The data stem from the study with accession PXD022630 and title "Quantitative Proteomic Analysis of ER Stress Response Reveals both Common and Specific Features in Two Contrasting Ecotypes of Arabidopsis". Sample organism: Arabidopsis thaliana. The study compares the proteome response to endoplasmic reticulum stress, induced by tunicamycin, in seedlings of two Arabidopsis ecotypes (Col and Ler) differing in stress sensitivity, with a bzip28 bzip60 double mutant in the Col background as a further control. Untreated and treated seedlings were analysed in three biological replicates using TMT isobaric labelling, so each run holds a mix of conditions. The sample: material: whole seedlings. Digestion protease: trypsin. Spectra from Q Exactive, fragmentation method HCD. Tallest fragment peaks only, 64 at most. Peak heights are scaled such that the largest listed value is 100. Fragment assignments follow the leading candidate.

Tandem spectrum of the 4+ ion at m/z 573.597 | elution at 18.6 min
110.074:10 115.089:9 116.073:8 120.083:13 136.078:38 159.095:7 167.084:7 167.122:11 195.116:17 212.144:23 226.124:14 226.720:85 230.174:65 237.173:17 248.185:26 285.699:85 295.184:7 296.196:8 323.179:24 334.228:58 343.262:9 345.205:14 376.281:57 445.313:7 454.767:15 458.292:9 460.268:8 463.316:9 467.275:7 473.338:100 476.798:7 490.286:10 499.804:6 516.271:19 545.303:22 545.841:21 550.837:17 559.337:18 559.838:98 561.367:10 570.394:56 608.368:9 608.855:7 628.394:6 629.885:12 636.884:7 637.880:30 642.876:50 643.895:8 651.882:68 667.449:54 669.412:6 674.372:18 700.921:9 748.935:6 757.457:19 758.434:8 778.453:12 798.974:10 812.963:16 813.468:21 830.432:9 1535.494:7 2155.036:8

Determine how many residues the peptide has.
Its length is 15 residues.

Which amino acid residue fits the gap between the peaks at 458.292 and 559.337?
A gap of 101.045 fits threonine (T), residue mass 101.048.

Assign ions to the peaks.
376.281 [y1 +K[TMT6plex]], 473.338 [y2 +P], 237.173 [y2^2], 570.394 [y3 +P], 285.699 [y3^2], 667.449 [y4 +P], 334.228 [y4^2], 345.205 [b1 +[TMT6plex]-D], 458.292 [b2 +L], 559.337 [b3 +T], 674.372 [b4 +D], 559.838 [b6^2 +SK[TMT6plex]], 608.368 [b7^2 +P], 651.882 [b8^2 +S], 748.935 [b10^2 +PP], 812.963 [b11^2 +Q], 550.837 [b6-H2O^2], 642.876 [b8-H2O^2], 167.122 [int. PP-CO], 195.116 [int. PP], 226.124 [int. PQ], 323.179 [int. PPQ], 445.313 [int. SK[TMT6plex]], 230.174 [whole tag], 813.468 [b11^2+i]

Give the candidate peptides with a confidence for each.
{"[TMT6plex]-DLTDSK[TMT6plex]PSPPQPPPK[TMT6plex]": "99%"}